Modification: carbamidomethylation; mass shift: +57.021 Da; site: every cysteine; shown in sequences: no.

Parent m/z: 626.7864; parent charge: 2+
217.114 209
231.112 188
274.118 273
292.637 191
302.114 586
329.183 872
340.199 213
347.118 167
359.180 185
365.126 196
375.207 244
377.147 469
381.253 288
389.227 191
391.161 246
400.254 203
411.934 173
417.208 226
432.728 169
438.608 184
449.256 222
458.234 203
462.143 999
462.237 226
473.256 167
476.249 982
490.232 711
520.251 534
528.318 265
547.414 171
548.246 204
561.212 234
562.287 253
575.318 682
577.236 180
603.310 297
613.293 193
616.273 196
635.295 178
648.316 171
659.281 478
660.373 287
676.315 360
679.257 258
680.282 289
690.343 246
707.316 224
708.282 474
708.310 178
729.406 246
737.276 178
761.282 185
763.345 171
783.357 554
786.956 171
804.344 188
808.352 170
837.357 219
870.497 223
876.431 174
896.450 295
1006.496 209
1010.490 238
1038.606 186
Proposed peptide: SIQFVDWCPT
Certainty: almost certain, 99%
Other contenders: -
Calculated monoisotopic mass: 1251.5594 Da; Precursor mass error: -0.9 ppm; Share of listed intensity explained: 32%; Backbone bonds with an ion: 6 of 9; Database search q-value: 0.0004; Measured neutral mass: 1251.558 Da; Residues the ladder does not order: S1-Q3, P9-T10
Ion assignments: 462.143 is int. DWC, 476.249 is b4, 329.183 is b3, 490.232 is int. QFVD, 575.318 is b5, 377.147 is y3, 690.343 is b6, 561.212 is int. VDWC, 217.114 is y2, 548.246 is int. FVDW, 458.234 is b4-H2O, 876.431 is b7

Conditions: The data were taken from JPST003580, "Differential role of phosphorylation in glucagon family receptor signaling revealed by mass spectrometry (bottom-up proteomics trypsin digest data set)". This sample is of Homo sapiens origin. Experimental condition: strain: FreeStyle 293-F; material: cells; treatment: glucagon (1-29); dose: 1 µM; time: 10 min. Digest: trypsin.